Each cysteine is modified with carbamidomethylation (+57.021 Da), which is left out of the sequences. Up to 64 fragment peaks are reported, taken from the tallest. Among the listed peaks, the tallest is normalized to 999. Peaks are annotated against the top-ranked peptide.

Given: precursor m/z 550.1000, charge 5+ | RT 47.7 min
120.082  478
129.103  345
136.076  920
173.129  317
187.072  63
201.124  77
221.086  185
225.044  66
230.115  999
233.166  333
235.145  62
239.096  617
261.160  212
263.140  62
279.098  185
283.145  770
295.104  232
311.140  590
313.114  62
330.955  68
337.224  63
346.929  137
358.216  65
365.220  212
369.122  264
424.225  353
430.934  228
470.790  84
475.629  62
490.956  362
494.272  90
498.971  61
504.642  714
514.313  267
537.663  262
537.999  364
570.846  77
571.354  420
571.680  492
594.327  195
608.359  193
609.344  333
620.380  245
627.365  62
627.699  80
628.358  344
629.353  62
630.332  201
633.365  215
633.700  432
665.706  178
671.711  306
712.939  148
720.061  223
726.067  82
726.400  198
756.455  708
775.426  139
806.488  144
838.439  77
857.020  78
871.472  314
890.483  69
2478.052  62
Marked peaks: 514.313 = y4, 628.358 = y5, 756.455 = y6, 470.790 = y8^2, 570.846 = y10^2, 620.380 = y11^2, 712.939 = y13^2, 475.629 = y13^3, 504.642 = y14^3, 537.663 = y15^3, 571.354 = y16^3, 633.365 = y18^3, 671.711 = y19^3, 726.067 = y20^3, 311.140 = b2, 424.225 = b3, 283.145 = a2, 173.129 = int. TV-CO, 187.072 = int. GE, 201.124 = int. TV, 233.166 = int. FL-CO, 261.160 = int. FL, 279.098 = int. YD, 120.082 = imm. F, 136.076 = imm. Y, 537.999 = y15^3+i, 633.700 = y18^3+i, 726.400 = y20^3+i
Shortlist:
- YFLFYDGETVSGKVSLALKNPNKR: 0.99
Formula: C127H196N32O36
Theoretical neutral mass: 2745.4490 Da
Precursor error: +5.3 ppm
Matched intensity: 57%
Bond coverage: 15 of 23
Protein match: Vacuolar protein sorting-associated protein 26B (VPS26B, Q4G0F5)
Residues: 37-60
Taxon: Homo sapiens
Precursor neutral mass: 2745.464 Da

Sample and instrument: The biological source of the sample is Homo sapiens. Proteolytic enzyme: trypsin. The method of fragmentation was HCD.